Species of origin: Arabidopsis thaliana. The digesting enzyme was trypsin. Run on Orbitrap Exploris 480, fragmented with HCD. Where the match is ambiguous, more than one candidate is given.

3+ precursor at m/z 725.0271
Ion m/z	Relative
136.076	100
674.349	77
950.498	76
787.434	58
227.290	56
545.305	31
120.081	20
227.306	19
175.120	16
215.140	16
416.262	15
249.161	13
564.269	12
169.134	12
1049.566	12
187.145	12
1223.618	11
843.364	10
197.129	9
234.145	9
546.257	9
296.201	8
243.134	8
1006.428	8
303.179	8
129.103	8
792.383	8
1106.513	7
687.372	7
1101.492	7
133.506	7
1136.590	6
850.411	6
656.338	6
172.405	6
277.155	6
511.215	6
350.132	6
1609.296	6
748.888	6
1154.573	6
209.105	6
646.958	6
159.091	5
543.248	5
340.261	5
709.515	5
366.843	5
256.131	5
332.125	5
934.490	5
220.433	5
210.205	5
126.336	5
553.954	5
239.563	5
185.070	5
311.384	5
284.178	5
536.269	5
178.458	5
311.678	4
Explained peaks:
m/z 120.081: immonium F
m/z 136.076: immonium Y
m/z 175.120: y1
m/z 187.145: a2
m/z 197.129: b2-H2O
m/z 215.140: b2
m/z 243.134: int(LE)
m/z 249.161: int(YL-CO)
m/z 277.155: int(YL)
m/z 303.179: y2
m/z 416.262: y3
m/z 545.305: y4
m/z 546.257: b5-H2O
m/z 564.269: b5
m/z 656.338: y5-H2O
m/z 674.349: y5
m/z 787.434: y6
m/z 792.383: b7
m/z 950.498: y7
m/z 1049.566: y8
m/z 1106.513: b11-H2O
m/z 1136.590: y9
Top hit: LTDSFLDGTSSVYLEELQR (99%)
Modified residues: none
Mass error: +0.4 ppm
Share of listed intensity explained: 63%
Backbone bonds with an ion: 12 of 18
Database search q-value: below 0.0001
Measured neutral mass: 2172.059 Da